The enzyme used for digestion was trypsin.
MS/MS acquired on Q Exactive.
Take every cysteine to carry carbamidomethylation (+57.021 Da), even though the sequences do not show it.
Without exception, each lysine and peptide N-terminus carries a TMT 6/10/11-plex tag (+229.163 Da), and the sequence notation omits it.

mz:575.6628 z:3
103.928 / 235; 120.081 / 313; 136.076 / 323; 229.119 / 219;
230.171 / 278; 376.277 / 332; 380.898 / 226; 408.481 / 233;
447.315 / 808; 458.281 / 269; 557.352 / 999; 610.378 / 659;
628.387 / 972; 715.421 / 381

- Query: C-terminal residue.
  Lysine [K].

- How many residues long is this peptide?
  The peptide is 12 residues long.

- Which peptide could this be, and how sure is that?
  - DLVASIDATYAK [99%]

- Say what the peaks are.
  136.076 [immonium Y]; 229.119 [internal ID]; 230.171 [cleaved tag]; 376.277 [y1]; 447.315 [y2]; 458.281 [b2]; 557.352 [b3]; 610.378 [y3]; 628.387 [b4]; 715.421 [b5]

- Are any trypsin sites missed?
  No.

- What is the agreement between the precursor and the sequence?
  A theoretical m/z of 575.6660 puts the error at -5.6 ppm.